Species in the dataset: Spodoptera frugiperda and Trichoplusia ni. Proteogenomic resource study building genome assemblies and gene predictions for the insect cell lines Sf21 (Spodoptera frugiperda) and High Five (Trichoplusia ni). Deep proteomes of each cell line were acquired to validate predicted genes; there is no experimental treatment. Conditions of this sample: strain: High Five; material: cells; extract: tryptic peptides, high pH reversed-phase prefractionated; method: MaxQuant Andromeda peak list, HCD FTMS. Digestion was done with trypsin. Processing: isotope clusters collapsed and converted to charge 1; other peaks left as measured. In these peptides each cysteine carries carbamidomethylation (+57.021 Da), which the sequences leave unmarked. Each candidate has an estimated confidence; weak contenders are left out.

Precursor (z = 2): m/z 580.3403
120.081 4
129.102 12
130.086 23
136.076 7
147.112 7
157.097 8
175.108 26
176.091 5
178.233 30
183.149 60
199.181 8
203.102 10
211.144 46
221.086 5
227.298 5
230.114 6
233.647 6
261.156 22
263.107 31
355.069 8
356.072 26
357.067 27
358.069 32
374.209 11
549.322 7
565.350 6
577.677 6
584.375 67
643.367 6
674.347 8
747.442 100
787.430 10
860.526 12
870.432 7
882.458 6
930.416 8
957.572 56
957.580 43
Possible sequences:
1) TTPIYPILNK, probability 99%
PTMs: none
Chemical formula: C55H90N12O15
Calculated mass: 1158.6649 Da
Precursor error: +1.0 ppm
Matched intensity: 58%
Cleavages seen: 6 of 9
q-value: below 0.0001
Organism: Trichoplusia ni
Order not fixed by the main ion series: P6-L8
Fragment matches: {"y1": 147.11, "y2": 261.16, "y5": 584.38, "y6": 747.44, "y7": 860.53, "y8": 957.58, "b2": 203.10, "y1-H2O": 129.10, "y1-NH3": 130.09, "a2": 175.11, "int(PI-CO)": 183.15, "int(PI)": 211.14, "int(PIY)": 374.21, "Imm-Y": 136.08}